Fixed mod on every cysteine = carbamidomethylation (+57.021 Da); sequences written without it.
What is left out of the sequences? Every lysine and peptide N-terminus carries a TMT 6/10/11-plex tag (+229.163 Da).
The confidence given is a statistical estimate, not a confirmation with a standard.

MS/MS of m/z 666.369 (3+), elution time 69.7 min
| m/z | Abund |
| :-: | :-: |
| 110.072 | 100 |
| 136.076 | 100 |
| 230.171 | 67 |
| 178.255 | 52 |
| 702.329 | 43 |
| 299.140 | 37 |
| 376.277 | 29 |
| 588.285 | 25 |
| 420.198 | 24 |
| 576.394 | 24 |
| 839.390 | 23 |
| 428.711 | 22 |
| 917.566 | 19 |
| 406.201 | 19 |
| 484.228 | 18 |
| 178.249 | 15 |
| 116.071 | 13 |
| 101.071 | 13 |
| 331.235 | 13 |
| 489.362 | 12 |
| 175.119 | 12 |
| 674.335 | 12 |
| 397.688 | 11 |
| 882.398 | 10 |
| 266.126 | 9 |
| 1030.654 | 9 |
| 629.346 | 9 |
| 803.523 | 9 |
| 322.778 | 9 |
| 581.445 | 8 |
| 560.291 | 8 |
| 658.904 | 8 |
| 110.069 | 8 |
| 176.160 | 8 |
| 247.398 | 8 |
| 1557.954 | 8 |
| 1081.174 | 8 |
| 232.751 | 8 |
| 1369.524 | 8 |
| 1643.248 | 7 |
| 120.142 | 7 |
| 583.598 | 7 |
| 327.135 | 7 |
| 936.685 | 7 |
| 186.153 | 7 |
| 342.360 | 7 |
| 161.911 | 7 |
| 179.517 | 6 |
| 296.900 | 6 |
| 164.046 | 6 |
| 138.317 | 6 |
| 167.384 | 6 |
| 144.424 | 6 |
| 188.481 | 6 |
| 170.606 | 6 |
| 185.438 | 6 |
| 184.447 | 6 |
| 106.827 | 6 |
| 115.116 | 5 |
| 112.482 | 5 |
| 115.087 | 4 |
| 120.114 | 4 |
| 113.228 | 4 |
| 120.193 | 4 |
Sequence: DNENHQINGGISLK
Reliability: 99%
Other possibilities: nothing close
Theoretical neutral mass: 1996.0743 Da; Order taken from the database: D1-E3, G9-I11
Labelled peaks: {"376.277": "y1+", "489.362": "y2+", "576.394": "y3+", "803.523": "y6+", "917.566": "y7+", "1030.654": "y8+", "588.285": "b3+", "702.329": "b4+", "839.390": "b5+", "420.198": "b5++", "484.228": "b6++", "560.291": "a3+", "674.335": "a4+", "101.071": "imm Q", "110.072": "imm H", "230.171": "intact tag"}

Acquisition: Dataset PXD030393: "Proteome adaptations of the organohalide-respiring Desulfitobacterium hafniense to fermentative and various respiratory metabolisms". Source organism: Desulfitobacterium hafniense DCB-2. The sample: strain: DCB-2; material: cells; extract: OFF-Gel peptide fraction; fraction: 05. The protease here was trypsin. Precursors were fragmented using HCD; instrument: Orbitrap Fusion Lumos.